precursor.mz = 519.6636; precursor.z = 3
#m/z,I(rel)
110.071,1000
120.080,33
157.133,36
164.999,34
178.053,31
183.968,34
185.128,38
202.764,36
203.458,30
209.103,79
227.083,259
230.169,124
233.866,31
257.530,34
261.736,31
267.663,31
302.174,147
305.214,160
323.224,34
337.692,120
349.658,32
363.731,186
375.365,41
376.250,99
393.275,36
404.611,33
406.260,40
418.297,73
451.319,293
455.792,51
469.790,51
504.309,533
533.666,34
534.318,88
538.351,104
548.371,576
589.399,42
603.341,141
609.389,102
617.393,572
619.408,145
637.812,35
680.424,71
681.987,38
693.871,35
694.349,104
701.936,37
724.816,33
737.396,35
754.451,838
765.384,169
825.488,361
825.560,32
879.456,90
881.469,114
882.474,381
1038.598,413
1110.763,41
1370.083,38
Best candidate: (+304.21)-AQIHAIAPK(+304.21) (0.99)
Formula: C59[13C]14H123N15[15N]4O17 | Monoisotopic mass: 1555.9695 Da | Mass error: -0.4 ppm | Matched intensity: 57% | Measured neutral mass: 1555.969 Da
Explained peaks: 110.071 -> Imm-H, 157.133 -> int. AI-CO, 185.128 -> int. AI, 209.103 -> int. HA, 305.214 -> intact tag, 376.250 -> b1, 451.319 -> y1, 469.790 -> b6++, 504.309 -> b2, 548.371 -> y2, 589.399 -> a3, 617.393 -> b3, 619.408 -> y3, 754.451 -> b4, 825.488 -> b5

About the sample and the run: Protease: trypsin. Spectrometer: Orbitrap Exploris 480. These are deconvoluted peaks, so an ion of higher charge, the precursor included, can appear at its 1+ m/z.